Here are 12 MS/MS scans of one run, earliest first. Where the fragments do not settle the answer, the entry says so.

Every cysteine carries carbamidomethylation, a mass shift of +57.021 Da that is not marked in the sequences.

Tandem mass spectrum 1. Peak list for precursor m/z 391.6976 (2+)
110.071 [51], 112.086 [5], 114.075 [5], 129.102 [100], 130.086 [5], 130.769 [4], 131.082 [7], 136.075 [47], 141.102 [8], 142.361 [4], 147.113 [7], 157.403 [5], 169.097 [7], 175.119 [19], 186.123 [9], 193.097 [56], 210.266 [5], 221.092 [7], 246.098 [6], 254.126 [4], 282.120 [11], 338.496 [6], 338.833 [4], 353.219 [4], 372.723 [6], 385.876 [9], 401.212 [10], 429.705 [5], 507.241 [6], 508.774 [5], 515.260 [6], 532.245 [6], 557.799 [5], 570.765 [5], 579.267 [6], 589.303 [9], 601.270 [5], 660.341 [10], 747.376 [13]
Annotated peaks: none
Matches: unidentified

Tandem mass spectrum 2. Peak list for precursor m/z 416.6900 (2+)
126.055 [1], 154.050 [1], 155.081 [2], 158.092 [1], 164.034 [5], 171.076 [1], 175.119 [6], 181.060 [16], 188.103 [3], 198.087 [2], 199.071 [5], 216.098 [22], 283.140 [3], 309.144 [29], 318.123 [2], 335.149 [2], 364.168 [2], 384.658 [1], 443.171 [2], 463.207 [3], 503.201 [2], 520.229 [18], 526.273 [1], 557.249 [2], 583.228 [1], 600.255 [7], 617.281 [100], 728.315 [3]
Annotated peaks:
m/z 155.081: int PG
m/z 158.092: y1-NH3
m/z 175.119: y1
m/z 188.103: a2
m/z 198.087: b2-H2O
m/z 199.071: b2-NH3
m/z 216.098: b2
m/z 283.140: int QPG
m/z 309.144: y5²⁺
m/z 318.123: y2-NH3
m/z 335.149: y2
m/z 443.171: int PGQC
m/z 463.207: y3
m/z 503.201: y4-NH3
m/z 520.229: y4
m/z 600.255: y5-NH3
m/z 617.281: y5
m/z 728.315: y6-NH3
Matches: {"SQPGQCR": "very likely"}

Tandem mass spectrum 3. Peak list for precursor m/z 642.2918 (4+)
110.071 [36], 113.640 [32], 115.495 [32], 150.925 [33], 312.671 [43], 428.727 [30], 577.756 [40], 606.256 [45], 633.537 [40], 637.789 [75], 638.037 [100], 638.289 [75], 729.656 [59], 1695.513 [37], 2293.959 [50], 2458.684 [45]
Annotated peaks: none
Matches: unidentified

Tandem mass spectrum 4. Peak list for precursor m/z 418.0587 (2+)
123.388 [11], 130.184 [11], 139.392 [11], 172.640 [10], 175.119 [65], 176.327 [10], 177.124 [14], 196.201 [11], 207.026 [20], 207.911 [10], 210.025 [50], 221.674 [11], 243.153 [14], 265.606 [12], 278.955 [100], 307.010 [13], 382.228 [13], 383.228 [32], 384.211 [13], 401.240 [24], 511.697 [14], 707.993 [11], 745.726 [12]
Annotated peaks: none
Matches: no peptide assigned

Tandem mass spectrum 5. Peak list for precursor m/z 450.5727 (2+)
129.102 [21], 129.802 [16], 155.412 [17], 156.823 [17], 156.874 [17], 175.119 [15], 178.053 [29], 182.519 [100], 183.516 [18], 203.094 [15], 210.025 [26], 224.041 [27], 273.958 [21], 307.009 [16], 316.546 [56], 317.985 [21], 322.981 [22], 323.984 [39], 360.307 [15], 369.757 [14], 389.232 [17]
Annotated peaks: none
Matches: unassigned

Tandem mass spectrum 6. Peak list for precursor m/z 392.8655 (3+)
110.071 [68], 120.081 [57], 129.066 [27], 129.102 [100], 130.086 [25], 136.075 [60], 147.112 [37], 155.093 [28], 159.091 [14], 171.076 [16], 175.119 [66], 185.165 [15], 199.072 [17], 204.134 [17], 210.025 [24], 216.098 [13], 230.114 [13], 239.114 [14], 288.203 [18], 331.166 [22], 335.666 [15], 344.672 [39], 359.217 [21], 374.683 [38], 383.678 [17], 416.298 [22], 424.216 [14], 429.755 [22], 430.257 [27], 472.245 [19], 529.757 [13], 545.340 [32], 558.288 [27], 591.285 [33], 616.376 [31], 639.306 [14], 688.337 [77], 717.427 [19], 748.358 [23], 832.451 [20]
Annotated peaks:
m/z 175.119: y1
m/z 199.072: b2-H2O
m/z 331.166: y6²⁺
m/z 374.683: y7²⁺
m/z 424.216: y8²⁺
m/z 472.245: y9-NH3²⁺
m/z 748.358: y7
Matches: {"ESLVSGGDKER": "likely"}

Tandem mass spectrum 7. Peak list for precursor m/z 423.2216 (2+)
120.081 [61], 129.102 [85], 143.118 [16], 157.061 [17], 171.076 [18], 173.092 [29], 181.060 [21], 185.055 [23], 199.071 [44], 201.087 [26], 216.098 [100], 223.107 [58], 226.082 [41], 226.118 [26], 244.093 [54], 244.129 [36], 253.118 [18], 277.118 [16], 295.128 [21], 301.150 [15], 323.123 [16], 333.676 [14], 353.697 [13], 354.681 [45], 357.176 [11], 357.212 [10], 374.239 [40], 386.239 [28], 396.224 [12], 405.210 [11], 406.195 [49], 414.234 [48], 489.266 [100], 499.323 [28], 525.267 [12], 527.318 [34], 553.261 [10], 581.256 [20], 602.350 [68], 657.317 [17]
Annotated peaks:
m/z 129.102: y1-H2O
m/z 216.098: a2
m/z 226.082: b2-H2O
m/z 244.093: b2
m/z 357.176: b3
m/z 357.212: y3-NH3
m/z 374.239: y3
m/z 489.266: y4
m/z 602.350: y5
Matches: {"NEIDNLK": "long shot"}

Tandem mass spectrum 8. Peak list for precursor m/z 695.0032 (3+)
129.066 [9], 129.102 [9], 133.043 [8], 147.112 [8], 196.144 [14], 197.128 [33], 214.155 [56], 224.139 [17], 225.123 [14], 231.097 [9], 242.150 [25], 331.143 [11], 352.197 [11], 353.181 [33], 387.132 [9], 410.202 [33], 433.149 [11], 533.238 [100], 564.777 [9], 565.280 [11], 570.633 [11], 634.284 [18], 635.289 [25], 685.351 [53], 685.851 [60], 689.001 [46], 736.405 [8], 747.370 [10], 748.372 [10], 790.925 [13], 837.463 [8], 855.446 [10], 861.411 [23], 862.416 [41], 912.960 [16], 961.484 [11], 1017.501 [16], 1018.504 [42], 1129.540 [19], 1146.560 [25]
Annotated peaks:
m/z 231.097: a2
m/z 570.633: y14³⁺
m/z 689.001: precursor-H2O³⁺
m/z 790.925: y13²⁺
m/z 855.446: y14²⁺
m/z 912.960: y15²⁺
Matches: {"EEDEGEQPRPFPFPRPR": "toss-up"}
Likely interfering peptide: QLQGVNLTPCEK/2 at m/z 693.86, with y1 147.112, b2 242.150, y4 533.238, y5 634.284, y6 747.370, y7 861.411, y9 1017.501

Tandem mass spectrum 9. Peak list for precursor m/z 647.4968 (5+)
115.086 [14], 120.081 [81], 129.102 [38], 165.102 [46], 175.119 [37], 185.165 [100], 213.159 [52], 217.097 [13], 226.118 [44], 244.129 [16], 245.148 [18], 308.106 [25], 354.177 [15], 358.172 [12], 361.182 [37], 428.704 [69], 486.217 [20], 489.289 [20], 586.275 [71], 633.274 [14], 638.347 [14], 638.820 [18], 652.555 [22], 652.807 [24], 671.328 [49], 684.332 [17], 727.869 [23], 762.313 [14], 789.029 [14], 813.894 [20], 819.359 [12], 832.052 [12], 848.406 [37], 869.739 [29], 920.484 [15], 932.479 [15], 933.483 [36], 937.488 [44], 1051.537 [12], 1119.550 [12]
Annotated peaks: none
Matches: unassigned

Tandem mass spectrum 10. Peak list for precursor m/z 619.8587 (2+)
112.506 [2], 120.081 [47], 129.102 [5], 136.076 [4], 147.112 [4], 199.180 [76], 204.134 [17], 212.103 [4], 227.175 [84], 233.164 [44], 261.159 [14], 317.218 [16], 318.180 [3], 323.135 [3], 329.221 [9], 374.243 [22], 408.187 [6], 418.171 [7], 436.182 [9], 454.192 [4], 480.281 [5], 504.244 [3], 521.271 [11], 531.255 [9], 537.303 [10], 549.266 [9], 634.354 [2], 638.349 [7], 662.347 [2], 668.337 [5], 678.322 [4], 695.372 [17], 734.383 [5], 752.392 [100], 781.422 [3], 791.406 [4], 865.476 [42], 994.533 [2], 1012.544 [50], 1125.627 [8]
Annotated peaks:
m/z 120.081: F immonium
m/z 129.102: y1-H2O
m/z 136.076: Y immonium
m/z 147.112: y1
m/z 199.180: a2
m/z 204.134: y2
m/z 227.175: b2
m/z 233.164: int LF-CO
m/z 261.159: int LF
m/z 317.218: y3
m/z 318.180: int FIG
m/z 374.243: b3
m/z 480.281: y4
m/z 537.303: y5
m/z 638.349: y6
m/z 695.372: y7
m/z 734.383: y8-H2O
m/z 752.392: y8
m/z 865.476: y9
m/z 994.533: y10-H2O
m/z 1012.544: y10
m/z 1125.627: y11
Matches: {"ILFIGGTGYIGK": "near certain"}

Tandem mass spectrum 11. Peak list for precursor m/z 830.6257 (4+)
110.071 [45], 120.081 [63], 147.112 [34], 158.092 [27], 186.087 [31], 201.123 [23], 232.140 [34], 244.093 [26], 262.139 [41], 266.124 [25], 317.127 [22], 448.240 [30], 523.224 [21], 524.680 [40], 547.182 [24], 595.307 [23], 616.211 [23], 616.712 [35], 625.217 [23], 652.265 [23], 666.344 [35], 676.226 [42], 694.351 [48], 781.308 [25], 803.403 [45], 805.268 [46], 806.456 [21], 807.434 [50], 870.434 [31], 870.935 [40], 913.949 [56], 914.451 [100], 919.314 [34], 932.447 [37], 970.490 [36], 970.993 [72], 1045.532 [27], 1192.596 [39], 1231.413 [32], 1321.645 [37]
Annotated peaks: none
Matches: no reliable match

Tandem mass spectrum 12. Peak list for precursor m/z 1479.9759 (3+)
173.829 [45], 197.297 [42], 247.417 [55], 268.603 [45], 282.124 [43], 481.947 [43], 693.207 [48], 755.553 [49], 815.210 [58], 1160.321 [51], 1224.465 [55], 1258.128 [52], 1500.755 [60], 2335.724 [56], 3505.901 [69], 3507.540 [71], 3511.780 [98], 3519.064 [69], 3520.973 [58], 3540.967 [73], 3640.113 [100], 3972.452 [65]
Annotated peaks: none
Matches: not identified

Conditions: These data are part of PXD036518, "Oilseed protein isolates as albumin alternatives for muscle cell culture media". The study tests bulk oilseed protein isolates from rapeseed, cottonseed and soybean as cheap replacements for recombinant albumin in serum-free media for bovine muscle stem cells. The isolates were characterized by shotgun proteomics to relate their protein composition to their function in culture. The sample: organism: Glycine max; material: soybean protein isolate; extract: alkaline extraction, acid precipitation, soluble at pH 7.2, ultrafiltration 3 kDa. Cleavage enzyme: trypsin. Fragment spectra were generated by HCD and measured on Orbitrap Exploris 480.